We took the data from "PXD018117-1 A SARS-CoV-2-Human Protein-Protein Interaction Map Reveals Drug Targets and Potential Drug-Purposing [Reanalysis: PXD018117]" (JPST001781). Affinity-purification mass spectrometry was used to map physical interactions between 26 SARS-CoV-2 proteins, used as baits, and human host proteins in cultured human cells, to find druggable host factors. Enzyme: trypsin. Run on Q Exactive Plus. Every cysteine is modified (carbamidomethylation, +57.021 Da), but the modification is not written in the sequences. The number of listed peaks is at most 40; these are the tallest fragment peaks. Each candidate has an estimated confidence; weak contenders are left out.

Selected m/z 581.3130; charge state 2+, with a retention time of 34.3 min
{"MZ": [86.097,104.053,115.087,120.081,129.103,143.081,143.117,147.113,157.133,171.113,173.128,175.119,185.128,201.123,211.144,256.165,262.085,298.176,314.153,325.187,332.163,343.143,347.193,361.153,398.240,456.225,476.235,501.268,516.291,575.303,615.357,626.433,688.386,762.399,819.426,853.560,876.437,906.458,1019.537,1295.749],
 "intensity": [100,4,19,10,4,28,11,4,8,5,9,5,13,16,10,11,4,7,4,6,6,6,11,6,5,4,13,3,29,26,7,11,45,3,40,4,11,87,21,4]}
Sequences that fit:
* AALSMIVEAEK (prob. 99%)
Modifications: none
Elemental formula: C50H88N12O17S
Precursor mass error: +0.3 ppm
Intensity explained: 78%
Bonds covered: 8 of 10
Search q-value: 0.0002
Observed mass: 1160.611 Da
Fragment ions: L/I immonium 86.097, M immonium 104.053, a(2) 115.087, y(1)-H2O 129.103, b(2) 143.081, y(1) 147.113, int. AL-CO 157.133, int. LS-CO 173.128, int. AL 185.128, int. LS 201.123, b(3) 256.165, int. LSM-H2O 314.153, b(4)-H2O 325.187, int. LSM 332.163, y(3) 347.193, b(5)-H2O 456.225, y(4) 476.235, y(9)-H2O 2+ 501.268, y(5) 575.303, y(6) 688.386, y(7) 819.426, y(8) 906.458, y(9) 1019.537